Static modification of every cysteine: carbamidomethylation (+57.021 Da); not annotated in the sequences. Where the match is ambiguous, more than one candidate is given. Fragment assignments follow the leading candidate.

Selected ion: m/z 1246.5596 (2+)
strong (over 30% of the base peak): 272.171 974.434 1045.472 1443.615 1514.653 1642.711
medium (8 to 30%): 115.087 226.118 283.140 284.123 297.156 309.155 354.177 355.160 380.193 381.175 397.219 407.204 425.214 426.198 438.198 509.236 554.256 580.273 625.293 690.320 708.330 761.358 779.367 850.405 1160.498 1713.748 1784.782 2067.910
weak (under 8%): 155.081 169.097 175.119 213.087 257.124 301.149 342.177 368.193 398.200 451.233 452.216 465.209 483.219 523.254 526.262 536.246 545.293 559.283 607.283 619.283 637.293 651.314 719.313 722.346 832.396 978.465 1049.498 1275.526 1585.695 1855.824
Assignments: 175.119 = y1 +R; 272.171 = y2 +P; 559.283 = y5 +SAE; 719.313 = y6 +C; 974.434 = y9 +PGT; 1045.472 = y10 +A; 1160.498 = y11 +D; 1275.526 = y12 +D; 1443.615 = y14 +PA; 1514.653 = y15 +A; 1585.695 = y16 +A; 1642.711 = y17 +G; 1713.748 = y18 +A; 1784.782 = y19 +A; 1855.824 = y20 +A; 2067.910 = y22 +PD; 257.124 = b4; 354.177 = b5 +P; 425.214 = b6 +A; 637.293 = b8 +PD; 708.330 = b9 +A; 779.367 = b10 +A; 850.405 = b11 +A; 978.465 = b13 +GA; 1049.498 = b14 +A; 407.204 = b6-18; 619.283 = b8-18; 690.320 = b9-18; 761.358 = b10-18; 832.396 = b11-18; 397.219 = a6; 155.081 = internal GP; 169.097 = internal PA; 213.087 = internal PD; 226.118 = internal AGP; 283.140 = internal GAGP; 284.123 = internal APD; 297.156 = internal AGPA; 355.160 = internal APDA; 381.175 = internal PAPD; 426.198 = internal PDAAA; 452.216 = internal PAPDA; 483.219 = internal PDAAAG; 523.254 = internal PAPDAA
First choice: AGAGPAPDAAAGAAPADDAPGTCSAEPR
How sure: almost certain, 99%
PTMs: only the fixed ones
Theoretical neutral mass: 2491.1034 Da
Bonds covered: 18 of 27
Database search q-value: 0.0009
From protein: SFRICE_000196 (SFRICE_000196, A0A2H1VZH2)
Position in protein: 370-397
Taxon: Spodoptera frugiperda
Precursor neutral mass: 2491.105 Da
Stretches of unproven order: A1-G4, P7-D8, P15-A16, P20-T22, S24-E26

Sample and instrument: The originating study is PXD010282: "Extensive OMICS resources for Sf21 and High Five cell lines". The study's record names Spodoptera frugiperda and Trichoplusia ni. The sample: strain: Sf21; material: cells; extract: tryptic peptides, high pH reversed-phase prefractionated; method: MaxQuant Andromeda peak list, HCD FTMS. Peptides were produced with trypsin as the protease. The peak lists were processed by MaxQuant, which moves fragments of known charge to their 1+ m/z.